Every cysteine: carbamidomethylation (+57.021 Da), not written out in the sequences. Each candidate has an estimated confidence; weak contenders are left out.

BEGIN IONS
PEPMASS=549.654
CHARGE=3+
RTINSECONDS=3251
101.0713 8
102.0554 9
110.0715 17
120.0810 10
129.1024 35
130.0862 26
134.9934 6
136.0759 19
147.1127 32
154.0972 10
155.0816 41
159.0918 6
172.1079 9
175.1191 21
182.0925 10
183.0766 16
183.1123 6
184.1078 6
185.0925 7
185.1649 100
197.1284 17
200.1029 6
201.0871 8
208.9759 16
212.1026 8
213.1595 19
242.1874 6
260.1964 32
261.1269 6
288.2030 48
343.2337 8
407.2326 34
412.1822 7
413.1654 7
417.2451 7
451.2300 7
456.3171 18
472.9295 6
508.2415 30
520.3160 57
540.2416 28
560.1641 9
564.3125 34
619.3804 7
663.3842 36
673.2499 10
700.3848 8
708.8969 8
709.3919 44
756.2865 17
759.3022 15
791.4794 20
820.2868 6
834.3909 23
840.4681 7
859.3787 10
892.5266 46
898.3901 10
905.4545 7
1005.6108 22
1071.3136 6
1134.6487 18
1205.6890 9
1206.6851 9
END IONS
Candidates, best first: {"LVQTAELTKVFEIR": "99%"}
Modified residues: none
Elemental formula: C75H127N19O22
Matched intensity: 41%
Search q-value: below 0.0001
Residues the ladder does not order: L1-V2, Q3-T4
Interpreted peaks:
101.0713 → Imm-Q
102.0554 → Imm-E
120.0810 → Imm-F
175.1191 → y1
185.1649 → a2
213.1595 → b2
288.2030 → y2
343.2337 → LTK internal
417.2451 → y3
564.3125 → y4
663.3842 → y5
708.8969 → y12-H2O++
709.3919 → y12-NH3++
791.4794 → y6
892.5266 → y7
1005.6108 → y8
1134.6487 → y9
1205.6890 → y10
1206.6851 → y10 13C

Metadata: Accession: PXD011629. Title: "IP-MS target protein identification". Sample conditions: material: SDS-PAGE gel band of immunoprecipitate; treatment: immunoprecipitation with monoclonal antibody; extract: antibody pull-down, in-gel digest. Proteins were subjected to digestion with trypsin. Fragmentation technique: HCD.